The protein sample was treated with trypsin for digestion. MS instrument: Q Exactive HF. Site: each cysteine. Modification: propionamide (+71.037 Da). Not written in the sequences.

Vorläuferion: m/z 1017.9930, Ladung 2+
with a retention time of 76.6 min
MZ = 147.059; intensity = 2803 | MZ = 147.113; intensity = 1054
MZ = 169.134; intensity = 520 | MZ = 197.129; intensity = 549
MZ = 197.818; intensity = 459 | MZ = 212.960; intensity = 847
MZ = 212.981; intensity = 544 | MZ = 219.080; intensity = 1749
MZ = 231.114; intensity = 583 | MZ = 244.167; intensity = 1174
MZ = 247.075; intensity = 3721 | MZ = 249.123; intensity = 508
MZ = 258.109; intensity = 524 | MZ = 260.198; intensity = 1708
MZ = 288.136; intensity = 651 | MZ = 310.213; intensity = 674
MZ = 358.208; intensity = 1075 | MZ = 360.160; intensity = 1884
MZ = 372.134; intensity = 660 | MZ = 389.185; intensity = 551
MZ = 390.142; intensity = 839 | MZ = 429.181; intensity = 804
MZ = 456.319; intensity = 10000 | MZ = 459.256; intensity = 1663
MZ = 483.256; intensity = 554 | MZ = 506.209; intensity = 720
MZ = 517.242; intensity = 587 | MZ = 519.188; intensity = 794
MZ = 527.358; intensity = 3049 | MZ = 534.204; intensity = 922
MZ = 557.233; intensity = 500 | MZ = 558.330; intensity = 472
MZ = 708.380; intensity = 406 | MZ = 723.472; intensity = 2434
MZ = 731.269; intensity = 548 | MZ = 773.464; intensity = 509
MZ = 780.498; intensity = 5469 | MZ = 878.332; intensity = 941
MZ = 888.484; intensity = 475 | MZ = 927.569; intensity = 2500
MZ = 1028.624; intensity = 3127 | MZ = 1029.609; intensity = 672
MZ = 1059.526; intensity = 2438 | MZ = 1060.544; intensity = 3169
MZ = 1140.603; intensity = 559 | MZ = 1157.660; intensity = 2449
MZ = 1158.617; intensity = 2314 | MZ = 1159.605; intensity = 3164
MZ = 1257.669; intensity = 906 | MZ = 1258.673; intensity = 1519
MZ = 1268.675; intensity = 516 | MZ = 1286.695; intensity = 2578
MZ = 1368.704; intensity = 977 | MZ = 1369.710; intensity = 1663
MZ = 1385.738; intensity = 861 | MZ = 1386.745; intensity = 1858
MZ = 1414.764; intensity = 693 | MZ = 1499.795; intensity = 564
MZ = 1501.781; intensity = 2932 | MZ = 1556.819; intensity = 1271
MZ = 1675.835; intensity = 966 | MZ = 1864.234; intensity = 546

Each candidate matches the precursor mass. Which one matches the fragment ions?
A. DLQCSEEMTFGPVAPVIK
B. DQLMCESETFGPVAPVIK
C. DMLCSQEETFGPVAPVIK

Answer: C (DMLCSQEETFGPVAPVIK).

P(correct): 99%
Annotated peaks: 147.113 (y1), 260.198 (y2), 456.319 (y4), 527.358 (y5), 723.472 (y7), 780.498 (y8), 927.569 (y9), 1028.624 (y10), 1157.660 (y11), 1286.695 (y12), 1414.764 (y13), 1501.781 (y14), 1675.835 (y15), 247.075 (b2), 360.160 (b3), 534.204 (b4), 878.332 (b7), 1268.675 (y12-H2O), 219.080 (a2), 506.209 (a4), 169.134 (internal PV-CO), 197.129 (internal PV), 231.114 (internal TF-H2O), 249.123 (internal TF), 258.109 (internal QE), 288.136 (internal LC), 310.213 (internal PVI), 372.134 (internal CSQ-H2O), 390.142 (internal CSQ), 519.188 (internal CSQE)